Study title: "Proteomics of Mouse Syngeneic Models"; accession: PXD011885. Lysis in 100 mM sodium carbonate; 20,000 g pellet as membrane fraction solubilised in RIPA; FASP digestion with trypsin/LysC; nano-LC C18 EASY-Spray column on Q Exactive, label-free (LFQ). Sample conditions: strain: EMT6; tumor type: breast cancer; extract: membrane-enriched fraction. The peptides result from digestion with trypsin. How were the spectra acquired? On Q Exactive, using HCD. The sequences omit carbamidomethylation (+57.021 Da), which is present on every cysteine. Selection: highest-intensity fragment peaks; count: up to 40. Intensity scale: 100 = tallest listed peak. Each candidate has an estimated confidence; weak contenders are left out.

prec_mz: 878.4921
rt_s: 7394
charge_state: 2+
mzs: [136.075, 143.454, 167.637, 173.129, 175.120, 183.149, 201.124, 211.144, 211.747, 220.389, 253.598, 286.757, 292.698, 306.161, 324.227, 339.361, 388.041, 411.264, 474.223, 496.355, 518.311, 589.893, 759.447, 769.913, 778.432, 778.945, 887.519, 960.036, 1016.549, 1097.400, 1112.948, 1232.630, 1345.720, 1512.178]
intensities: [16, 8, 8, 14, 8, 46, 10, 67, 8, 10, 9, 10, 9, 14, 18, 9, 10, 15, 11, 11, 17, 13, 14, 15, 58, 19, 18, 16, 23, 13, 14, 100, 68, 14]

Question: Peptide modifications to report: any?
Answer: No, nothing to report.

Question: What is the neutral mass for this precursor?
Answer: 1754.970 Da, from (m/z − 1.00728) × 2.

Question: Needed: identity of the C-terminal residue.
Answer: Arginine, R.

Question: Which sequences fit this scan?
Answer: SLPLLSEEQLQLVMR (0.99)

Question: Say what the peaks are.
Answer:
1232.630 y10
1345.720 y11
211.144 int LP
778.432 y13^2
183.149 int LP-28
1016.549 y8
324.227 int LPL
887.519 y7
518.311 y4
769.913 y13-17^2
411.264 b4
173.129 a2
306.161 y2
759.447 y6
201.124 b2
175.120 y1

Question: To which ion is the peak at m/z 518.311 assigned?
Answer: The ion y4 accounts for m/z 518.311: the last 4 residues (LVMR), charge 1+.

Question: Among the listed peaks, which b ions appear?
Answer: b2 and b4.

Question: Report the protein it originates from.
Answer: Myb-binding protein 1A (Mybbp1a, Q7TPV4), residues 310 to 324.

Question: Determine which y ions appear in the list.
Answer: y1, y2, y4, y6, y7, y8, y10, y11 and y13.